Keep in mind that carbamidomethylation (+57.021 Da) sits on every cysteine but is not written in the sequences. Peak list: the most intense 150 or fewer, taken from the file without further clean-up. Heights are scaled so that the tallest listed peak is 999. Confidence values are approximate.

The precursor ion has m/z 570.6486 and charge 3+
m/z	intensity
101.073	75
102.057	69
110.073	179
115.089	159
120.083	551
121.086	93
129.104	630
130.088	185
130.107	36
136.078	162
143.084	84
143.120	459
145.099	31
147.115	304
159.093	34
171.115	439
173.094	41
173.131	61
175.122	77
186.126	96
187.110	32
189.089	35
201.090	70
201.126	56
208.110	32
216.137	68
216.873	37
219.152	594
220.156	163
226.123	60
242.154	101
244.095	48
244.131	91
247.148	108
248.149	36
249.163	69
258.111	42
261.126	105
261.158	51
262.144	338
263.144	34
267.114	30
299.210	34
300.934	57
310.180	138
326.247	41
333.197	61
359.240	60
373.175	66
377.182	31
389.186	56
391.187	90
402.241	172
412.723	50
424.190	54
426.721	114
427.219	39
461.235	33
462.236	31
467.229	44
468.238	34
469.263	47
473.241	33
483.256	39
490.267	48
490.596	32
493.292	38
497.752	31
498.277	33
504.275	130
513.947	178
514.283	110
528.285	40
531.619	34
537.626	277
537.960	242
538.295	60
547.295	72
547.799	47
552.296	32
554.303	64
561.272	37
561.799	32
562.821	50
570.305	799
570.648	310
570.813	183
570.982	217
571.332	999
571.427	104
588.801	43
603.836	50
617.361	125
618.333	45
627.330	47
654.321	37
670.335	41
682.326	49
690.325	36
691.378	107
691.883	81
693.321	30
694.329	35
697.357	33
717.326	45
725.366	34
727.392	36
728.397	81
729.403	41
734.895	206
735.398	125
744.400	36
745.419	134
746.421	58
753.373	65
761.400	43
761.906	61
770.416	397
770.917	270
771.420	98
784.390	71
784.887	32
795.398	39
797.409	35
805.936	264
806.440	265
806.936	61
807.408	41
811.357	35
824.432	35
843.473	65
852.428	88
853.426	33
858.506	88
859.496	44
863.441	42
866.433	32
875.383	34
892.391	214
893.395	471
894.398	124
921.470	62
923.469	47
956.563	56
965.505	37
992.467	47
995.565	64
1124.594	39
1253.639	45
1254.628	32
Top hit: VAASKEEHIQLLEDK
Match confidence: confident, 99%
Lower-ranked matches: none found
PTMs: none
Calculated monoisotopic mass: 1708.8996 Da
Bonds covered: 13 of 14
Annotation:
101.073: immonium Q
102.057: immonium E
110.073: immonium H
115.089: internal AA-CO
129.104: y1-H2O+
130.088: y1-NH3+
130.107: y1-H2O+ isotope
143.084: internal AA
143.120: a2+
147.115: y1+
171.115: b2+
216.137: internal SK
242.154: b3+
244.131: y2-H2O+
262.144: y2+
267.114: internal EH
373.175: y3-H2O+
391.187: y3+
426.721: b8++
427.219: b8++ isotope
490.267: y12+++
504.275: y4+
513.947: y13+++
514.283: y13+++ isotope
537.626: y14+++
537.960: y14+++ isotope
538.295: y14+++ 2nd isotope
547.295: b10++
547.799: b10++ isotope
554.303: y9-NH3++
570.648: parent+++
570.982: parent+++ isotope
603.836: b11++
617.361: y5+
618.333: y10-H2O++
627.330: y10++
691.378: y11++
691.883: y11++ isotope
697.357: b7-H2O+
728.397: y6-NH3+
729.403: y6-NH3+ isotope
734.895: y12++
735.398: y12++ isotope
745.419: y6+
746.421: y6+ isotope
761.906: y13-NH3++
770.416: y13++
770.917: y13++ isotope
771.420: y13++ 2nd isotope
805.936: y14++
806.440: y14++ isotope
806.936: y14++ 2nd isotope
824.432: a8+
852.428: b8+
853.426: b8+ isotope
858.506: y7+
995.565: y8+

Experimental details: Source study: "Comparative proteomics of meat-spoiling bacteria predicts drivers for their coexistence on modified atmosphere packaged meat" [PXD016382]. Peptides were produced with trypsin as the protease. Instrument: Q Exactive HF-X, HCD.